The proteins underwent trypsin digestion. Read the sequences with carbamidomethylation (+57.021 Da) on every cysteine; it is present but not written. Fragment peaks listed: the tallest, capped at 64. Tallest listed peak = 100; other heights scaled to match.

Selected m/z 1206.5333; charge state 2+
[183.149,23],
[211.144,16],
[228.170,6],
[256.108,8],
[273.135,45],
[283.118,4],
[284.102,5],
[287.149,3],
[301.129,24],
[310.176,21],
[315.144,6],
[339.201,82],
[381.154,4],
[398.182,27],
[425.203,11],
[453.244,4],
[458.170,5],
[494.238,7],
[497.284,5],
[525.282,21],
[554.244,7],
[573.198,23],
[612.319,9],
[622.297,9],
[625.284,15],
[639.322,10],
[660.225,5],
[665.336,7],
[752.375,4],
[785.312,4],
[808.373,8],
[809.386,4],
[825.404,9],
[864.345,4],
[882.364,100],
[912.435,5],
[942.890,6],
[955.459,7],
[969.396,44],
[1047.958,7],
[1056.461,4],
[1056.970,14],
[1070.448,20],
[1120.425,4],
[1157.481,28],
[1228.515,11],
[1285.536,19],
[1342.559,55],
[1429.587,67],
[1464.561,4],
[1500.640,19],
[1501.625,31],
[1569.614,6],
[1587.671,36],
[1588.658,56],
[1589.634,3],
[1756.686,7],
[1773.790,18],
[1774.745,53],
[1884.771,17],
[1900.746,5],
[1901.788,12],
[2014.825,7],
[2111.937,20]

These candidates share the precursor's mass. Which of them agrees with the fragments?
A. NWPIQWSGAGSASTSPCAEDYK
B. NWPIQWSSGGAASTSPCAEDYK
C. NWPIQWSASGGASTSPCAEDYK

Answer: C (NWPIQWSASGGASTSPCAEDYK). The b and y ion matches total 20 for A, 20 for B and 23 for C.

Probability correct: 99%
Matched peaks:
183.149 internal PI-28
211.144 internal PI
273.135 a(2)
283.118 b(2)-18
284.102 b(2)-17
287.149 internal QW-28
301.129 b(2)
310.176 y(2)
315.144 internal QW
339.201 internal PIQ
381.154 b(3)-17
398.182 b(3)
425.203 y(3)
458.170 internal PCAE
494.238 b(4)-17
525.282 internal WPIQ
554.244 y(4)
573.198 internal PCAED
622.297 b(5)-17
625.284 y(5)
639.322 b(5)
785.312 y(6)
808.373 b(6)-17
825.404 b(6)
864.345 y(7)-18
882.364 y(7)
912.435 b(7)
942.890 y(18)-17(2+)
969.396 y(8)
1047.958 y(20)-17(2+)
1056.461 y(20)(2+)
1070.448 y(9)
1157.481 y(10)
1228.515 y(11)
1285.536 y(12)
1342.559 y(13)
1429.587 y(14)
1500.640 y(15)
1587.671 y(16)
1884.771 y(18)-17
1901.788 y(18)
2111.937 y(20)